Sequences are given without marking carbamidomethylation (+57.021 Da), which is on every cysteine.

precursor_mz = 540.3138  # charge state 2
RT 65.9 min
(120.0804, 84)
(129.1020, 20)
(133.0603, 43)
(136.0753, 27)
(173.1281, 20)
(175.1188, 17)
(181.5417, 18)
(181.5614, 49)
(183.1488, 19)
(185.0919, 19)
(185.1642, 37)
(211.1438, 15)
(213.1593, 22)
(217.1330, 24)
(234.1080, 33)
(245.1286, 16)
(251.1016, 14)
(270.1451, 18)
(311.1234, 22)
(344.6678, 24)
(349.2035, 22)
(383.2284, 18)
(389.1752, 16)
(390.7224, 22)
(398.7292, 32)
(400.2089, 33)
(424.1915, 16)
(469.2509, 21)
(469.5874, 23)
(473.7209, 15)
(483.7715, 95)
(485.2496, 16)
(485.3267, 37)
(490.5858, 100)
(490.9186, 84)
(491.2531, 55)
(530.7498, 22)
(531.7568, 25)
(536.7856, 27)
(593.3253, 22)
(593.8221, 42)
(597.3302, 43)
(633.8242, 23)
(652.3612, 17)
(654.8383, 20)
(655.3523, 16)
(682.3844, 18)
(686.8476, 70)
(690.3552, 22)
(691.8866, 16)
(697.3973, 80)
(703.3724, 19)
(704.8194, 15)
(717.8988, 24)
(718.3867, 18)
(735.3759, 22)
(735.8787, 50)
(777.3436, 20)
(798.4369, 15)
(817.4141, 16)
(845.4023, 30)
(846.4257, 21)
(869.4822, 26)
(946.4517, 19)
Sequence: LPATPQLPSR
Confidence: 98%
Mods: none
Formula: C48H82N14O14
Monoisotopic mass: 1078.6135 Da
Matched intensity: 16%
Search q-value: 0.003
Protein: WAS/WASL-interacting protein family member 1 (Wipf1, Q8K1I7)
Taxon: Mus musculus
Measured neutral mass: 1078.613 Da
Specificity: one end was not made by the enzyme
Matched peaks: y_9++ 483.7715, y_6+ 697.3973, y_8+ 869.4822, y_7-H2O++ 390.7224, y_6++ 349.2035, a_2+ 183.1488, b_4+ 383.2284, y_1+ 175.1188, b_2+ 211.1438

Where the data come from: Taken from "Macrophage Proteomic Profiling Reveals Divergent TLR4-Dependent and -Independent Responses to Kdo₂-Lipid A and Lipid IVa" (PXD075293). Origin (species): Mus musculus. Immortalized mouse bone-marrow-derived macrophages were stimulated with hexa-acylated Kdo2-lipid A or tetra-acylated lipid IVa extracellularly, by transfection, or by Pam3CSK4 priming followed by transfection (non-canonical inflammasome stimulation), and profiled by label-free proteomics. These runs are a pilot comparing acyloxyacyl hydrolase (AOAH) knockout and wild-type macrophages under double stimulation with Kdo2-lipid A. Recorded for this sample: strain: immortalized bone-marrow-derived macrophages (iBMDM); material: cells; genotype: AOAH knockout; treatment: Pam3CSK4 priming then transfected Kdo2-lipid A (double stimulation); time: 6 h priming then 24 h transfection. Proteins were proteolysed with trypsin. The instrument in this experiment was LTQ Orbitrap Elite; ions were fragmented by HCD.